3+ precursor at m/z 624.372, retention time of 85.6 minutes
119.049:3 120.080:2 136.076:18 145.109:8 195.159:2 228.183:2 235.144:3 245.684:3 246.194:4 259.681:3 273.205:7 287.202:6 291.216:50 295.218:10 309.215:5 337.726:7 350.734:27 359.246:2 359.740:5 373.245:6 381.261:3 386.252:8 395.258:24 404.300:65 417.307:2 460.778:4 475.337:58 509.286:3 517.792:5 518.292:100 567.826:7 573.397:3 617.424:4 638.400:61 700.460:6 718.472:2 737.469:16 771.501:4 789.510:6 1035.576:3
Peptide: [+144.1021]-K[+144.1021]TVTAMDVVYALK[+144.1021]
Confidence in the match: very strong, 99%
Calculated mass: 1870.0963 Da
Assigned peaks: 136.076 [imm(Y)], 145.109 [intact tag], 259.681 [b2 2+], 273.205 [y1-H2O], 291.216 [y1], 309.215 [b3 2+], 350.734 [b4-H2O 2+], 359.740 [b4 2+], 386.252 [b5-H2O 2+], 395.258 [b5 2+], 404.300 [y2], 417.307 [b1], 460.778 [b6 2+], 475.337 [y3], 509.286 [b7-H2O 2+], 518.292 [b7 2+], 567.826 [b8 2+], 617.424 [b3], 638.400 [y4], 700.460 [b4-H2O], 718.472 [b4], 737.469 [y5], 771.501 [b5-H2O], 789.510 [b5], 1035.576 [b7]

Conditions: Sample from Homo sapiens. Experimental condition: material: brain vessel tissue; groups in itraq mix: control and three intracranial aneurysm subgroups (pooled). Digestion was done with trypsin. The peptide ions were fragmented by HCD; the mass spectrometer was LTQ Orbitrap.